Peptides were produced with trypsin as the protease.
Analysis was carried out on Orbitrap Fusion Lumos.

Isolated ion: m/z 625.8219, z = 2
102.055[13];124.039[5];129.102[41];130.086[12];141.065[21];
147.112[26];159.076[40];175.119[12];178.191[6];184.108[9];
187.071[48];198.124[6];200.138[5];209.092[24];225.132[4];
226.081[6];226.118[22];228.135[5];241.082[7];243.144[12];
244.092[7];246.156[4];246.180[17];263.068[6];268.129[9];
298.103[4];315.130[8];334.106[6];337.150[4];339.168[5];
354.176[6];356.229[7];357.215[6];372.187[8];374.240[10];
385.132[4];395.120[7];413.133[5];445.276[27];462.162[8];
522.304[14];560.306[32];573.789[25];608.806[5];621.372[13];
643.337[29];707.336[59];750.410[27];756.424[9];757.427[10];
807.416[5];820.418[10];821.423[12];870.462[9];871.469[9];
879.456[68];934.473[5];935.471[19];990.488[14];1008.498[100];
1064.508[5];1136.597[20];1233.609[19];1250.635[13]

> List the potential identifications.
NKEEEVYLAR, almost certain

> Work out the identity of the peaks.
175.119: y1, 246.156: y2, 522.304: y4, 621.372: y5, 750.410: y6, 879.456: y7, 1008.498: y8, 1136.597: y9, 243.144: b2, 372.187: b3, 990.488: y8-H2O, 225.132: b2-H2O, 226.118: b2-NH3, 354.176: b3-H2O, 1250.635: precursor, 102.055: E immonium

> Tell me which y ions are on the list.
y1, y2, y4, y5, y6, y7, y8 and y9.